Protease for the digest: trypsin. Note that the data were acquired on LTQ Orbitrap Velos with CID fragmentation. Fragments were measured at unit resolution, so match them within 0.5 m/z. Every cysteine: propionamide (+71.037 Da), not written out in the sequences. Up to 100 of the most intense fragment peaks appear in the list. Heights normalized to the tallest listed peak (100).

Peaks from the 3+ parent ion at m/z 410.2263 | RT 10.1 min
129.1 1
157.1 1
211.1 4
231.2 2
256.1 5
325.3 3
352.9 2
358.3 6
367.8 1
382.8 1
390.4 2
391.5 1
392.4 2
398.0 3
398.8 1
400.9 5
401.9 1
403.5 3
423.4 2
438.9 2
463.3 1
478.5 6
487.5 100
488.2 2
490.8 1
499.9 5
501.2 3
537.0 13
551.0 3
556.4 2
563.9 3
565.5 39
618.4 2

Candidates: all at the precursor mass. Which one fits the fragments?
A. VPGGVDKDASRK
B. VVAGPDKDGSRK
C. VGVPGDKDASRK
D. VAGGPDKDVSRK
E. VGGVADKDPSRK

VGVPGDKDASRK (C). Matched b and y ions per candidate: 6 for A, 5 for B, 10 for C, 4 for D and 7 for E.

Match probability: 0.99
What each peak is: [(231.2, "y_4^2"), (256.1, "b_3"), (358.3, "y_10^3"), (487.5, "y_9^2"), (537.0, "y_10^2"), (565.5, "y_11^2")]